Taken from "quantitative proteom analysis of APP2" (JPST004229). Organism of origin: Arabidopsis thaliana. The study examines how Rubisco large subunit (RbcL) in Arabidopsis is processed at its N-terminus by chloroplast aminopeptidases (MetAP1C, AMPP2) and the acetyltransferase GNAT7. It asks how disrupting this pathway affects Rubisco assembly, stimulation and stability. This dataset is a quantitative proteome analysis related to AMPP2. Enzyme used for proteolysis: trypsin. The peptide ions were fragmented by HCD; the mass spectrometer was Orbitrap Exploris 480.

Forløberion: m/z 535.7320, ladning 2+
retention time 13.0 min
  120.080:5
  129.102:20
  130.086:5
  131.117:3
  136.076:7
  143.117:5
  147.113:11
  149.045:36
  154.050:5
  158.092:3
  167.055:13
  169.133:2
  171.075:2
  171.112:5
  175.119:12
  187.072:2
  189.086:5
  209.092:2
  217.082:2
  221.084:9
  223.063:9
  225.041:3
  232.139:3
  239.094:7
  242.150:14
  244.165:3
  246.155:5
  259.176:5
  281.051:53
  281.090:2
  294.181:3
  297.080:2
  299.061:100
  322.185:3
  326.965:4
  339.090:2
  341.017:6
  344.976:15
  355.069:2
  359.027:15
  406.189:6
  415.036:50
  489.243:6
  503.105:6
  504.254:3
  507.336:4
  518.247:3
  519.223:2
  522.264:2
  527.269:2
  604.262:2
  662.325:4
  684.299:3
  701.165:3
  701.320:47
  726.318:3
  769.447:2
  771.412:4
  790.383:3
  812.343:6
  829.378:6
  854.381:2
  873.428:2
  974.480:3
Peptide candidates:
1. SEQGM[Oxidation]AEFR	90%
Chemical formula: C43H67N13O17S
Monoisotopic mass: 1069.4499 Da
Bond coverage: 5 of 8
Residues whose order the peaks leave open: S1-E2, G4-M5, A6-E7
Marked peaks: imm F at 120.080; y1-NH3 at 158.092; y1 at 175.119; a2 at 189.086; b2 at 217.082; y2 at 322.185; y4-H2O at 504.254; y4 at 522.264; y6-CH4SO at 662.325; y6 at 726.318; y7-CH4SO at 790.383; y7 at 854.381
Likely also present: AGLQPDNEAR/2 at m/z 535.76, with b3 at 242.150; y2 at 246.155; y4 at 489.243; y5 at 604.262; y6 at 701.320; y7 at 829.378